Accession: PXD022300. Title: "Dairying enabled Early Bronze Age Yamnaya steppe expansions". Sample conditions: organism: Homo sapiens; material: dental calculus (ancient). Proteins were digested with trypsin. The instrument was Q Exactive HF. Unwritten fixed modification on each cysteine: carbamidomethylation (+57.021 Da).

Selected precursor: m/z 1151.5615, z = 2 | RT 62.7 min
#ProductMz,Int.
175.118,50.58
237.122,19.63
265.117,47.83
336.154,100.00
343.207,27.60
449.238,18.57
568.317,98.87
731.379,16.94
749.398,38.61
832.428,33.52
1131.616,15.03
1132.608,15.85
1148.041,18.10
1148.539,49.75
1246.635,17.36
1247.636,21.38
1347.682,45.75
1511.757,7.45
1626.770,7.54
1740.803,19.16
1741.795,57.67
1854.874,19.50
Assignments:
175.118	y1 +R
343.207	y3 +PA
568.317	y5 +PQ
731.379	y6 +Y
832.428	y7 +T
1131.616	y10 +SIV
1246.635	y11 +D
1347.682	y12 +T
1740.803	y15 +DDY
265.117	b2 +TY
336.154	b3 +A
449.238	b4 +L
237.122	a2
1247.636	y11 isotope
Proposed sequence: TYALLDDYTDSIVTYPQPAR
Probability correct: 99%
Next best: -
Modifications: none
Elemental formula: C104H156N24O35
Monoisotopic mass: 2301.1165 Da
Precursor mass error: -3.5 ppm
Share of listed intensity explained: 71%
Backbone bonds with an ion: 12 of 19
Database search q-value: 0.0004